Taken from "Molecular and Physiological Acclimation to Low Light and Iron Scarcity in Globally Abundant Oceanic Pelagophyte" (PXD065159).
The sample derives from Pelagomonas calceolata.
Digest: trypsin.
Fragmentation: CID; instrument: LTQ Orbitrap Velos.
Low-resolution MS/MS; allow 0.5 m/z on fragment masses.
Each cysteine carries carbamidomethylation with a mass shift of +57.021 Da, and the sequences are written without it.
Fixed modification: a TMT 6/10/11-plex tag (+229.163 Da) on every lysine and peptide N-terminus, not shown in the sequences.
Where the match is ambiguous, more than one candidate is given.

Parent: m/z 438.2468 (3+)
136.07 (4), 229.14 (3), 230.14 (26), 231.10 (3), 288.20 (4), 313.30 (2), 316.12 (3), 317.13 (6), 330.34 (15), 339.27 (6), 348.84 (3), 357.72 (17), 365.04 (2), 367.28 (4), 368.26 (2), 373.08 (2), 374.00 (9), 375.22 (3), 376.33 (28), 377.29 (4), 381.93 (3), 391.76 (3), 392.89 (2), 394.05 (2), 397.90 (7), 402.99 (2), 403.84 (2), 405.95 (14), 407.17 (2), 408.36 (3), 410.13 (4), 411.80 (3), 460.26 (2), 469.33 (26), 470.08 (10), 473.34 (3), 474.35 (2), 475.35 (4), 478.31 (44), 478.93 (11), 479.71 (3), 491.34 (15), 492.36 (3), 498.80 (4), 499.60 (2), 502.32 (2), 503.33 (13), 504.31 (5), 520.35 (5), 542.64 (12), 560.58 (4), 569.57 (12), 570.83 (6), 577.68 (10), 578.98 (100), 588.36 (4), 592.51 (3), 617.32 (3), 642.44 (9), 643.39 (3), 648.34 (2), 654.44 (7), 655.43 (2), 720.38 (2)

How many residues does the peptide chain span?
Number of residues: 7.

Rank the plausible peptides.
SGERYDK - secure, 99%

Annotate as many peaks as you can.
m/z 136.07: Y immonium
m/z 330.34: b4^2+
m/z 376.33: y1
m/z 377.29: y1 iso1
m/z 405.95: y4^2+
m/z 411.80: b5^2+
m/z 469.33: b6^2+
m/z 473.34: y2-18
m/z 475.35: a3
m/z 491.34: y2
m/z 492.36: y2 iso1
m/z 498.80: y6^2+
m/z 503.33: b3
m/z 504.31: b3 iso1
m/z 654.44: y3
m/z 655.43: y3 iso1

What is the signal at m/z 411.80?
For m/z 411.80, the assignment is b5^2+: the first 5 residues (SGERY), charge 2+.

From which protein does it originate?
protein disulfide-isomerase (PECAL_4P27180, A0A8J2X553), residues 220 to 226; the same sequence is also encoded elsewhere (other genes: 3).

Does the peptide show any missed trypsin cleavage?
1 (after R4).